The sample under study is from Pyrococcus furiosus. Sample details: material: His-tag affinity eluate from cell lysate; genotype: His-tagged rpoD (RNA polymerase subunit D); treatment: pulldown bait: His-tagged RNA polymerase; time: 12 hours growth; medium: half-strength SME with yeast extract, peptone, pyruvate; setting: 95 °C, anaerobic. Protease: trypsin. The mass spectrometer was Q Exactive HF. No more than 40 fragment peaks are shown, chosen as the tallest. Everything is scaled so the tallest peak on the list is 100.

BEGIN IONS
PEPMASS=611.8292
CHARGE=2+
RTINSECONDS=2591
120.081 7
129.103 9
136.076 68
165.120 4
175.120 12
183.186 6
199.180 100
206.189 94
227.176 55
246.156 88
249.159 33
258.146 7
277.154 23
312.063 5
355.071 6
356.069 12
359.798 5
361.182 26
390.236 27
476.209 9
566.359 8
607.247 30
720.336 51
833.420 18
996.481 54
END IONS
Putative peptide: LIYLLMDDAR
Assignment confidence: confident
Elemental formula: C55H91N13O16S; Error: +0.9 ppm; Explained intensity: 78%; Order not fixed by the main ion series: none
Peak annotations:
| m/z | ion |
|---|---|
| 175.12 | y1 |
| 246.16 | y2 |
| 361.18 | y3 |
| 476.21 | y4 |
| 607.25 | y5 |
| 720.34 | y6 |
| 833.42 | y7 |
| 996.48 | y8 |
| 227.18 | b2 |
| 390.24 | b3 |
| 199.18 | a2 |
| 249.16 | internal IY-28 |
| 277.15 | internal IY |
| 136.08 | Y immonium |